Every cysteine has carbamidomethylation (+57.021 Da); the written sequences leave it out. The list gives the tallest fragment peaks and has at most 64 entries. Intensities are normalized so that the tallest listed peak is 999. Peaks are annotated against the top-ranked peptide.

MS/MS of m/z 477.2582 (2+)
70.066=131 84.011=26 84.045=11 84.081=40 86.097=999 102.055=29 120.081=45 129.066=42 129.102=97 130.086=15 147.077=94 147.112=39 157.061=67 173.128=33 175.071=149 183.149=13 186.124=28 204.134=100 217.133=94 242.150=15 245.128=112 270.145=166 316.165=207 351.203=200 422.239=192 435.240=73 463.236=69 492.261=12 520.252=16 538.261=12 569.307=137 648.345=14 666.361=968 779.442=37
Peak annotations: 70.066 = imm P; 84.081 = imm K-NH3; 86.097 = imm L/I; 120.081 = imm F; 129.102 = y1-H2O; 130.086 = y1-NH3; 147.077 = a2; 147.112 = y1; 157.061 = b2-H2O; 175.071 = b2; 186.124 = y2-H2O; 204.134 = y2; 217.133 = internal PF-CO; 245.128 = internal PF; 270.145 = b3-H2O; 316.165 = internal PFA; 351.203 = y3; 422.239 = y4; 463.236 = internal PFAF; 520.252 = internal PFAFG; 569.307 = y5; 666.361 = y6; 779.442 = y7
Suggested sequence: SSLPFAFGK
Confidence: almost certain
Monoisotopic mass: 952.5018 Da; Precursor mass error: +0.0 ppm; Intensity explained: 93%; Bond coverage: 7 of 8; Observed mass: 952.502 Da; Order not fixed by the main ion series: none

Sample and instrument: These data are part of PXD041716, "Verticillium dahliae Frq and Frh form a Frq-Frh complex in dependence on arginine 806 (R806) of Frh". Sample organism: Verticillium dahliae JR2. Mycelia grown 2 days in simulated xylem medium in light; GFP-trap pull-down; chloroform-methanol extraction; trypsin digestion with RapiGest; StageTip cleanup; LC-MS/MS on Q Exactive HF (HCD); MaxQuant/Perseus label-free analysis. Sample details: strain: JR2; material: mycelium; medium: simulated xylem medium; time: 2 days; extract: GFP pull-down eluate. Digestion of the proteins employed trypsin. MS used: Q Exactive HF. Note that fragments of known charge are reported as if singly charged.